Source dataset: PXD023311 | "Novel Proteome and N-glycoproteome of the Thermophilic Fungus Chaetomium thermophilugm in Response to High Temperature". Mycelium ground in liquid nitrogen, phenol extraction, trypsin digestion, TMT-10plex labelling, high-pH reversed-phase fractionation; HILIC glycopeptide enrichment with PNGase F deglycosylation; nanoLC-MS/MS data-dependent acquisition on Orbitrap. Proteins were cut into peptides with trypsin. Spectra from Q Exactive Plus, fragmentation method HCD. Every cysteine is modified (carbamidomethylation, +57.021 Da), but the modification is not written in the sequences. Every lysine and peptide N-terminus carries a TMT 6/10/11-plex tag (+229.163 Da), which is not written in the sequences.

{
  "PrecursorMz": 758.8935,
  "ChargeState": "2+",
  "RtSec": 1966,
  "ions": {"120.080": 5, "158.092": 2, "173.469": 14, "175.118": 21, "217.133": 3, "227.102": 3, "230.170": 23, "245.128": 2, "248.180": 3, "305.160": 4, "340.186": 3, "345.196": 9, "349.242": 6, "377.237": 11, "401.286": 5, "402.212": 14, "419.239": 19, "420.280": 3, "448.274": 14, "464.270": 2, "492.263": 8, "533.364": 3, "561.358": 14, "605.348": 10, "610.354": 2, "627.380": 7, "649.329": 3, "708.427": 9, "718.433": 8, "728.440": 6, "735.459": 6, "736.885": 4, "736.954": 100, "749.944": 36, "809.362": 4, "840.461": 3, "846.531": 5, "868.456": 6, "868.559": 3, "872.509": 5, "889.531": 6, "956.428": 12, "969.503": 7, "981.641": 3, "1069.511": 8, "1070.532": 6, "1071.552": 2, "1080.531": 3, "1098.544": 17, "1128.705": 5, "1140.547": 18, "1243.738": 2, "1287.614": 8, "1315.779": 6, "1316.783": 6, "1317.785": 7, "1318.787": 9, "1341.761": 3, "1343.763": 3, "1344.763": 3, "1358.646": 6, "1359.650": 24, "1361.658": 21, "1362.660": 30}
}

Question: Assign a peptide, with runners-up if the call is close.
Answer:
#1 FAIFCTEPFR - 99%

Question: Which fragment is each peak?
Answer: {"y1": 175.118, "y3": 419.239, "y5": 649.329, "y6": 809.362, "y7": 956.428, "y8": 1069.511, "y9": 1140.547, "b1": 377.237, "b2": 448.274, "b3": 561.358, "b4": 708.427, "b5": 868.456, "b6": 969.503, "b7": 1098.544, "y1-NH3": 158.092, "y2-NH3": 305.160, "y3-NH3": 402.212, "b7-H2O": 1080.531, "a1": 349.242, "a2": 420.280, "a3": 533.364, "a5": 840.461, "F immonium": 120.080, "intact tag": 230.170}

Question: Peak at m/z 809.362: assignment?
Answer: m/z 809.362 corresponds to y6, i.e. the last 6 residues (CTEPFR), charge 1+.